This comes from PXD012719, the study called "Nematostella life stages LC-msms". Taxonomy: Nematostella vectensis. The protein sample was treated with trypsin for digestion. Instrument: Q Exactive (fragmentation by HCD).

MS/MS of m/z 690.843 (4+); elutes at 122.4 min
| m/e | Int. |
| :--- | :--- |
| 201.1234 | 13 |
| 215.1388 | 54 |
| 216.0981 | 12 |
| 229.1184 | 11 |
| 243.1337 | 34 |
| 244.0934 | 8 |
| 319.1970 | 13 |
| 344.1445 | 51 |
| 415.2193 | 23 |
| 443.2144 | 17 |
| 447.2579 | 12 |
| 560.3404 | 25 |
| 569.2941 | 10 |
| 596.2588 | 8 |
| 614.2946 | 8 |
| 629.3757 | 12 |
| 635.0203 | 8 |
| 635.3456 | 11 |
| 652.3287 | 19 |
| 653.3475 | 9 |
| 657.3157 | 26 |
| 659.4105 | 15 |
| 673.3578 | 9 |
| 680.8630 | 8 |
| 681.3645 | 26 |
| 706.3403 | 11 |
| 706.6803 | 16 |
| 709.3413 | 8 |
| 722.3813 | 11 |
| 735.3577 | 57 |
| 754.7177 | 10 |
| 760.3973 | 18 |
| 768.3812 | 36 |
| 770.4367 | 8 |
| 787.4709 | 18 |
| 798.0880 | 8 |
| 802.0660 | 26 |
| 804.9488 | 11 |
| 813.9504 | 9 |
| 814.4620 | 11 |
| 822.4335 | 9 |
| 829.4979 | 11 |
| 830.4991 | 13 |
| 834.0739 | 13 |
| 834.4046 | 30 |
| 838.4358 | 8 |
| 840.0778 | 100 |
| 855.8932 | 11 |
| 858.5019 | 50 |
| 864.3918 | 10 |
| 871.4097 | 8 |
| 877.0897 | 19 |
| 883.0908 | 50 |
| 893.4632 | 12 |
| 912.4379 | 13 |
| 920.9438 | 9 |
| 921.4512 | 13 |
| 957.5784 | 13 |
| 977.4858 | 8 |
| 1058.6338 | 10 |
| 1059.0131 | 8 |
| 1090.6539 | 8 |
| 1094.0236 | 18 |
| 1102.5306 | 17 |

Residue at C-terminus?
Arginine, written R.

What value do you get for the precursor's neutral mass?
2759.343 Da = 4 × (m/z − 1.00728).

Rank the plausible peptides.
IENTVSYILGELDEREREEFYR [very strong]

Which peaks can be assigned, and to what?
  201.1234 int TV
  215.1388 a2
  216.0981 int NT
  229.1184 int LD
  243.1337 b2
  244.0934 int EN
  447.2579 int YILG
  614.2946 y4
  657.3157 y9²⁺
  706.3403 y16³⁺
  706.6803 y16³⁺ isotope
  735.3577 y17³⁺
  768.3812 y18³⁺
  802.0660 y19³⁺
  840.0778 y20³⁺
  855.8932 y13-NH3²⁺
  864.3918 y13²⁺
  883.0908 y21³⁺
  912.4379 y14-NH3²⁺
  920.9438 y14²⁺
  921.4512 y14²⁺ isotope
  977.4858 y15²⁺
  1059.0131 y16²⁺
  1094.0236 y17-NH3²⁺
  1102.5306 y17²⁺

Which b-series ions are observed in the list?
b2.